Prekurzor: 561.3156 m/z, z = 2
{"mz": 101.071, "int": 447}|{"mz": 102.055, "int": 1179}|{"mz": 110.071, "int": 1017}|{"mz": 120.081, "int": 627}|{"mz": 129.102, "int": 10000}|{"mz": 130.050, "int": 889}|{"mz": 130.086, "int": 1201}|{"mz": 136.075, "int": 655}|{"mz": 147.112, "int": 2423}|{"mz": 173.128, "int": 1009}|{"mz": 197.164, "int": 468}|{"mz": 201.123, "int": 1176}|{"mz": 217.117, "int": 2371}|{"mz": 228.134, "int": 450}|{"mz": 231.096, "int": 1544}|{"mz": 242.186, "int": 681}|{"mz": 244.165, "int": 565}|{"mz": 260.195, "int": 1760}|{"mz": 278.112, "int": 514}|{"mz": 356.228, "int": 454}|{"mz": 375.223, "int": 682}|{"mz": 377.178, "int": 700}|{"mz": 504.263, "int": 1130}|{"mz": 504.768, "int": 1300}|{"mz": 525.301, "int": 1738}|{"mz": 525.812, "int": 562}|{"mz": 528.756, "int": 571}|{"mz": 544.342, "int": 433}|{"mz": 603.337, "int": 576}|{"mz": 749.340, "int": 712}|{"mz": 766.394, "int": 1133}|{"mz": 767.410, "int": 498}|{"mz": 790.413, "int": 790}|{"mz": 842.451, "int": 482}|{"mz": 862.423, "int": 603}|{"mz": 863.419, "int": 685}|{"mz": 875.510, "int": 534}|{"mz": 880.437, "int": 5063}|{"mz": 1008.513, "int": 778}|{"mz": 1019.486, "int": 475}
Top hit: IKNYVEDLK
How sure: 0.99
Calculated monoisotopic mass: 1120.6128 Da
Explained intensity: 60%
Cleavages seen: 8 of 8
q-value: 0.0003
Source protein: Large ribosomal subunit protein uL29 (rpmC, A0ABX6JFJ2)
Location: 3-11
Species: Blautia producta
Measured neutral mass: 1120.617 Da
Order not fixed by the main ion series: none
Labelled peaks: 129.102 is y1-H2O | 880.437 is y7 | 147.112 is y1 | 260.195 is y2 | 504.768 is y8++ | 130.086 is y1-NH3 | 102.055 is imm E | 766.394 is y6 | 504.263 is y4 | 377.178 is int NYV | 375.223 is y3 | 242.186 is b2 | 136.075 is imm Y | 862.423 is b7 | 603.337 is y5 | 356.228 is b3

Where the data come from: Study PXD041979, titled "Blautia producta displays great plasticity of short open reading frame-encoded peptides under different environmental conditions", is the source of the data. The sample material stems from Blautia producta ATCC 27340 = DSM 2950. Cells were lysed by freeze-thaw in guanidine buffer. Large proteins were depleted by ACN precipitation with NaCl/TFA (acidic) or TEAB (basic). Samples were trypsin-digested for bottom-up C18 nanoLC-MS/MS (Q Exactive Plus, DDA HCD) or run intact by top-down C4 LC-FAIMS-MS/MS (Orbitrap Fusion Lumos). Experimental condition: strain: DSM 2950; genome: CP039126; material: cells; time: exponential phase; medium: YCFA; extract: low-molecular-weight fraction, basic depletion (ACN/TEAB). Proteins were digested with trypsin. For these spectra the fragmentation method was HCD.